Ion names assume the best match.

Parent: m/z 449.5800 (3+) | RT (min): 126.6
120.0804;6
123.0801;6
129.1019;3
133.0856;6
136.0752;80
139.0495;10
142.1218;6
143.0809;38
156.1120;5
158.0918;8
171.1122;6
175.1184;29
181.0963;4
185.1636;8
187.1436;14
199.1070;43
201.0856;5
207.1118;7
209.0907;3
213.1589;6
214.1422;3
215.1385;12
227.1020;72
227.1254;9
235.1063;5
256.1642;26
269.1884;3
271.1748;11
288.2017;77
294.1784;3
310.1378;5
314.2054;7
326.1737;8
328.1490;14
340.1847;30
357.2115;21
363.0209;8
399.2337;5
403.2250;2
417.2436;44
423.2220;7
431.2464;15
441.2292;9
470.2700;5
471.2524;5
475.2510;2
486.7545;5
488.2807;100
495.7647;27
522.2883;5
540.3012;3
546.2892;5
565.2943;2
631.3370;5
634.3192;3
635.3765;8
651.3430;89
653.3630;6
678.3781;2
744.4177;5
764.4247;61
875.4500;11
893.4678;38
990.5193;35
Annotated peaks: 175.1184 -> y1, 288.2017 -> y2, 417.2436 -> y3, 488.2807 -> y4, 651.3430 -> y5, 326.1737 -> y5++, 764.4247 -> y6, 893.4678 -> y7, 990.5193 -> y8, 495.7647 -> y8++, 546.2892 -> y9++, 143.0809 -> b1, 256.1642 -> b2, 357.2115 -> b3, 158.0918 -> y1-NH3, 271.1748 -> y2-NH3, 399.2337 -> y3-H2O, 470.2700 -> y4-H2O, 471.2524 -> y4-NH3, 634.3192 -> y5-NH3, 875.4500 -> y7-H2O, 486.7545 -> y8-H2O++, 565.2943 -> b5-H2O, 678.3781 -> b6-H2O, 171.1122 -> int. TP-CO, 181.0963 -> int. TP-H2O, 187.1436 -> int. LT-CO, 199.1070 -> int. TP, 201.0856 -> int. AE, 207.1118 -> int. YA-CO, 209.0907 -> int. PE-H2O, 215.1385 -> int. LT, 227.1020 -> int. PE, 235.1063 -> int. YA, 310.1378 -> int. TPE-H2O, 328.1490 -> int. TPE, 340.1847 -> int. PEL, 441.2292 -> int. LTPE, 136.0752 -> imm(Y)
Assignment: (carb)-VLTPELYAELR (99%)
Mods: carbamylation on the N-terminus
Chemical formula: C61H99N15O19
Calculated mass: 1345.7242 Da
Precursor error: -4.4 ppm
Bond coverage: 10 of 10
Stretches of unproven order: none

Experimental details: Source species: Homo sapiens. Sample conditions: run type: fraction series; strain: HEK293; material: cells; dose: 1 mg peptide; fraction: 01. Proteins were subjected to digestion with trypsin. Which fragmentation method? HCD.